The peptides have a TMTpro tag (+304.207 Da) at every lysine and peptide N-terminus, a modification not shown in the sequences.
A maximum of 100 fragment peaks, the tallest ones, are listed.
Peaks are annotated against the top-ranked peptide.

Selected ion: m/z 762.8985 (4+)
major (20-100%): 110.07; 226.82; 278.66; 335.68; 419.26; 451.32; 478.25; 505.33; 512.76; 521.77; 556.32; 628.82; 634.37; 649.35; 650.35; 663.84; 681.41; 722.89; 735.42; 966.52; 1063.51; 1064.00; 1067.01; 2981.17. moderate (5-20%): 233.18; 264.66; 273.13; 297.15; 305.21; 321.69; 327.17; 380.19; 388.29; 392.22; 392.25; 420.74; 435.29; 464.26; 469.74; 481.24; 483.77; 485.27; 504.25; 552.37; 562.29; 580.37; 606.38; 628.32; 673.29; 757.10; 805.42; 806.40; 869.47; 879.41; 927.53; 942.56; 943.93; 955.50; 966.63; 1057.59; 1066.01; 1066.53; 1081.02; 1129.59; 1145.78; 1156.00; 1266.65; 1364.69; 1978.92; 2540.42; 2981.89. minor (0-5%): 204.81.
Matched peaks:
y1 +K	451.32
y2 +E	580.37
y3 +T	681.41
y5 +GM	869.47
y6 +P	966.52
y6++	483.77
y7 +Y	1129.59
y8 +H	1266.65
y11++ +TLE	805.42
b1 +N	419.26
b2 +H	556.32
b2++	278.66
b3++ +N	335.68
b4++ +L	392.22
b5++ +G	420.74
b6 +D	955.50
b6++	478.25
b7++ +S	521.77
b9++ +VN	628.32
b10++ +A	663.84
b3-NH3++	327.17
b6-NH3++	469.74
b7-H2O++	512.76
b8-H2O++	562.29
int. LEH	380.19
int. TLEH	481.24
imm(H)	110.07
cleaved tag	305.21
Putative peptide: NHNLGDSVNALTLEHYPGMTEK - 0.99
Molecular formula: C120[13C]14H212N32[15N]4O42S; Calculated monoisotopic mass: 3047.5632 Da; Error: +0.6 ppm; Backbone bonds with an ion: 17 of 21; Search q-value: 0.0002; Measured neutral mass: 3047.565 Da; Order not fixed by the main ion series: V8-N9, T12-E14, G18-M19

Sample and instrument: The proteins underwent trypsin digestion. The mass spectrometer was Orbitrap Fusion Lumos.